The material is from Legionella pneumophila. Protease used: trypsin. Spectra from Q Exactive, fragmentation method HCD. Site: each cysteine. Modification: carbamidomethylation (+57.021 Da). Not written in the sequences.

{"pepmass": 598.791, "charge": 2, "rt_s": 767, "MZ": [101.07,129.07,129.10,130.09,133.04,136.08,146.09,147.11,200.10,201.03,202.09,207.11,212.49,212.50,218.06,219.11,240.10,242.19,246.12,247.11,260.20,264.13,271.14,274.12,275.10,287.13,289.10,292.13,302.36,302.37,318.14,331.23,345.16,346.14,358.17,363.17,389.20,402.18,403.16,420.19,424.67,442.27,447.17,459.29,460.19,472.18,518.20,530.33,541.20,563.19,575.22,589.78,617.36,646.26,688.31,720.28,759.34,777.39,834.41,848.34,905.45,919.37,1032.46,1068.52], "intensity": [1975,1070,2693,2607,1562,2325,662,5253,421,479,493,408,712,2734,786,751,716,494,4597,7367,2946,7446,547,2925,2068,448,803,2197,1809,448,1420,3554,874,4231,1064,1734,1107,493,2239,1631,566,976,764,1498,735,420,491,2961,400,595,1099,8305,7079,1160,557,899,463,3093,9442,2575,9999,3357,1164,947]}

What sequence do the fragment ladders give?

Neutral precursor mass: 1195.567 Da, from m/z 598.791 at charge 2+.

y series, C-terminal residue first, counted from water plus a proton (19.018):
y1 147.11: +128.09 = K
y2 260.20: +113.09 = L/I
y3 331.23: +71.03 = A
y4 459.29: +128.06 = Q
y5 530.33: +71.04 = A
y6 617.36: +87.03 = S
y7 777.39: +160.03 = C(+57.02)
y8 834.41: +57.02 = G
y9 905.45: +71.04 = A
y10 1068.52: +163.07 = Y
Step from the last y ion to MH+: 128.05 = Q

Series: b; read from: N-terminus; start: a proton (1.007):
b2 292.13: +291.12 = a gap that may be Q + Y (this step gives no order)
b3 363.17: +71.04 = A
b4 420.19: +57.02 = G

The match is QYAGCSAQALK (calculated mass 1195.566 Da). Telling L from I takes more than these masses.

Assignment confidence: 99%
Marked peaks: 101.07 a1, 129.07 int AG, 129.10 y1-H2O, 130.09 y1-NH3, 133.04 immonium C(cam), 136.08 immonium Y, 147.11 y1, 200.10 int AQ, 218.06 int GC, 242.19 y2-H2O, 260.20 y2, 264.13 a2, 271.14 int AQA, 274.12 b2-H2O, 275.10 b2-NH3, 287.13 int SAQ, 289.10 int AGC, 292.13 b2, 331.23 y3, 345.16 b3-H2O, 346.14 b3-NH3, 358.17 int SAQA, 363.17 b3, 389.20 y7++, 402.18 b4-H2O, 403.16 b4-NH3, 420.19 b4, 442.27 y4-NH3, 447.17 int CSAQ, 459.29 y4, 530.33 y5, 563.19 b5-NH3, 589.78 parent-H2O++, 617.36 y6, 720.28 b7-H2O, 777.39 y7, 834.41 y8, 848.34 b8-H2O, 905.45 y9, 919.37 b9-H2O, 1032.46 b10-H2O, 1068.52 y10